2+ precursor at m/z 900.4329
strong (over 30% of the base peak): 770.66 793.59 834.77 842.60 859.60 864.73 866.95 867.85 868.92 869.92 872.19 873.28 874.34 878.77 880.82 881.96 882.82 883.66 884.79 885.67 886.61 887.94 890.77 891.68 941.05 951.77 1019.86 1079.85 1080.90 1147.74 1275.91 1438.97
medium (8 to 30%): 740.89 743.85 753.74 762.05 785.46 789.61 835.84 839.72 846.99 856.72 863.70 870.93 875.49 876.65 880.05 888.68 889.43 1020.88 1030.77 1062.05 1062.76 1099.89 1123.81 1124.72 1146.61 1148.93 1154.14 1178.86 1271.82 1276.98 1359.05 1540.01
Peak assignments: y8 (890.77), y9 (1019.86), y10 (1147.74), y11 (1275.91), y12 (1438.97), y13 (1540.01), y13(2+) (770.66), a6 (753.74), y9 13C (1020.88), y10 13C (1148.93), y11 13C (1276.98)
Top hit: M(ox)ITYQQEMEAAVLEK
Reliability: good
Could also be: none in contention
Formula: C77H126N18O27S2
Theoretical neutral mass: 1798.8481 Da
Precursor mass error: +1.7 ppm
Explained intensity: 17%
Cleavages seen: 6 of 14
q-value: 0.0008

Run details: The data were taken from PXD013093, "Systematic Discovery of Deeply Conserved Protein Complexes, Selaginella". Organism(s): Selaginella moellendorffii. Cleavage enzyme: trypsin. Acquisition was done on Orbitrap Fusion Lumos. Expect fragment mass errors of up to 0.5 m/z.